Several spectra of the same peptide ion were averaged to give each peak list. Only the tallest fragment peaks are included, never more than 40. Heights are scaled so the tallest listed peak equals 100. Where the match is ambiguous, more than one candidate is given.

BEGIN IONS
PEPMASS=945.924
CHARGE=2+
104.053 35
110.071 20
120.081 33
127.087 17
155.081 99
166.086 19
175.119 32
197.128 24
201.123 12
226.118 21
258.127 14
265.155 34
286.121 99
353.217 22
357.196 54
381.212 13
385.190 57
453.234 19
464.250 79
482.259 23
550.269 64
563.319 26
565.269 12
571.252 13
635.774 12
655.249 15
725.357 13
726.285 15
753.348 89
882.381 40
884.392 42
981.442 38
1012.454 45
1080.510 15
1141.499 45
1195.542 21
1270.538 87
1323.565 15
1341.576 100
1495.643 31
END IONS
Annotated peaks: 166.086: y_1 +F, 265.155: y_2 +V, 550.269: y_5 +PGM, 453.234: b_4, 884.392: b_7 +YHM, 1012.454: b_8 +Q, 1141.499: b_9 +E, 571.252: b_9++, 1270.538: b_10 +E, 635.774: b_10++, 1341.576: b_11 +A, 1495.643: b_13 +PG, 1323.565: b_11-H2O, 197.128: a_2, 127.087: internal-PG-CO, 155.081: internal-PG, 226.118: internal-APG, 286.121: internal-PGM, 385.190: internal-PGMV, 104.053: imm. M, 110.071: imm. H, 120.081: imm. F
ID: Q[Gln->pyro-Glu]LDLYHMQEEAPGMVF, probability 0.99
Modifications: cyclisation to pyroglutamate on Q1
Elemental formula: C85H123N19O26S2
Theoretical neutral mass: 1889.8328 Da
Matched intensity: 64%
Bond coverage: 9 of 15
Protein match: Threonine--tRNA ligase (thrS, P0A8M3)
Location: 250-265

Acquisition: Sample organism: Escherichia coli. Fragmentation method: HCD.